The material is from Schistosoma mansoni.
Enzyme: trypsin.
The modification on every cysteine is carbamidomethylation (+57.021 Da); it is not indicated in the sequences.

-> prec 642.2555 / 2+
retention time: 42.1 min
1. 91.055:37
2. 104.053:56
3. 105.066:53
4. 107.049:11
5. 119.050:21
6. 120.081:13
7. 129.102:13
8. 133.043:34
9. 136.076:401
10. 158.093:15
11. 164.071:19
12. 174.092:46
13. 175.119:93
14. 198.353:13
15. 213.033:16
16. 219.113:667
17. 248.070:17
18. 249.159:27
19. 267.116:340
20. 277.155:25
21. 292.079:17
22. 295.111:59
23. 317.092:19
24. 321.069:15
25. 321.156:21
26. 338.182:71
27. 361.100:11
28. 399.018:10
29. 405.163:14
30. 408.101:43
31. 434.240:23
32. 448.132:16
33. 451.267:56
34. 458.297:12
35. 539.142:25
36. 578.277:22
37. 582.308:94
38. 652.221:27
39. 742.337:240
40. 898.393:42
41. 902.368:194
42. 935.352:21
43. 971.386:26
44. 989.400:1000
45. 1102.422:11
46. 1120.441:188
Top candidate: YMSCCMLYR
How sure: 99%
PTMs: only the fixed ones
Elemental formula: C53H82N14O15S4
Mass error: -0.2 ppm
Backbone bonds with an ion: 8 of 8
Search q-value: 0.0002
Source protein: Tubulin alpha chain (G4VKY4)
Residues: 312-320
Taxon: Schistosoma mansoni
Observed mass: 1282.496 Da
Order not fixed by the main ion series: none
Assigned peaks: imm. M (104.053), imm. C(cam) (133.043), imm. Y (136.076), y1-NH3 (158.093), y1 (175.119), int(SC) (248.070), int(LY-CO) (249.159), a2 (267.116), int(LY) (277.155), int(CM) (292.079), b2 (295.111), int(CC) (321.069), y2-NH3 (321.156), y2 (338.182), int(CML) (405.163), int(SCC) (408.101), y3-NH3 (434.240), y3 (451.267), int(MSCC) (539.142), y4 (582.308), y5 (742.337), y6 (902.368), y7-H2O (971.386), y7 (989.400), y8-H2O (1102.422), y8 (1120.441)